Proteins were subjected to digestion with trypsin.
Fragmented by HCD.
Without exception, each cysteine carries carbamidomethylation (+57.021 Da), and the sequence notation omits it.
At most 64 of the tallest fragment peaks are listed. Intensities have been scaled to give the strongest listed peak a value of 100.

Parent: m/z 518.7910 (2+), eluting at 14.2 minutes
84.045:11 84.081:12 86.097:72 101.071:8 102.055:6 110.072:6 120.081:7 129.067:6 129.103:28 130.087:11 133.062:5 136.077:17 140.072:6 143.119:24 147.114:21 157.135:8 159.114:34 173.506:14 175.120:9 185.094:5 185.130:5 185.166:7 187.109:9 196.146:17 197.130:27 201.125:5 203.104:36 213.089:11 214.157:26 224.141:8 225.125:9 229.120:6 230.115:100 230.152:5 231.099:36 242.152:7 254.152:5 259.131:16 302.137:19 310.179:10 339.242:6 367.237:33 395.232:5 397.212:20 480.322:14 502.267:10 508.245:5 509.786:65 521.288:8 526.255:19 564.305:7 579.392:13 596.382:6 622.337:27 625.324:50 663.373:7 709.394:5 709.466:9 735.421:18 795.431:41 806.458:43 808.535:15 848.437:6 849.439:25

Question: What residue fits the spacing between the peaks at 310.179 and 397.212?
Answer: Gap of 87.033 observed, consistent with residue mass 87.032 for serine (S).

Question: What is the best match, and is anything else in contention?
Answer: QLGIVESYK [99%]

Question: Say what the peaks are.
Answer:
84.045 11 imm. E-H2O
84.081 12 imm. K-NH3
86.097 72 imm. L/I
101.071 8 a1
102.055 6 imm. E
110.072 6 unassigned
120.081 7 unassigned
129.067 6 unassigned
129.103 28 y1-H2O
130.087 11 y1-NH3
133.062 5 unassigned
136.077 17 imm. Y
140.072 6 unassigned
143.119 24 unassigned
147.114 21 y1
157.135 8 unassigned
159.114 34 unassigned
173.506 14 unassigned
175.120 9 unassigned
185.094 5 unassigned
185.130 5 unassigned
185.166 7 unassigned
187.109 9 unassigned
196.146 17 unassigned
197.130 27 unassigned
201.125 5 unassigned
203.104 36 unassigned
213.089 11 unassigned
214.157 26 a2
224.141 8 b2-H2O
225.125 9 b2-NH3
229.120 6 unassigned
230.115 100 unassigned
230.152 5 unassigned
231.099 36 unassigned
242.152 7 b2
254.152 5 unassigned
259.131 16 unassigned
302.137 19 unassigned
310.179 10 y2
339.242 6 unassigned
367.237 33 unassigned
395.232 5 b4-NH3
397.212 20 y3
480.322 14 unassigned
502.267 10 unassigned
508.245 5 y4-H2O
509.786 65 parent-H2O 2+
521.288 8 unassigned
526.255 19 y4
564.305 7 unassigned
579.392 13 unassigned
596.382 6 unassigned
622.337 27 unassigned
625.324 50 y5
663.373 7 unassigned
709.394 5 b7-H2O
709.466 9 unassigned
735.421 18 unassigned
795.431 41 y7
806.458 43 unassigned
808.535 15 unassigned
848.437 6 unassigned
849.439 25 unassigned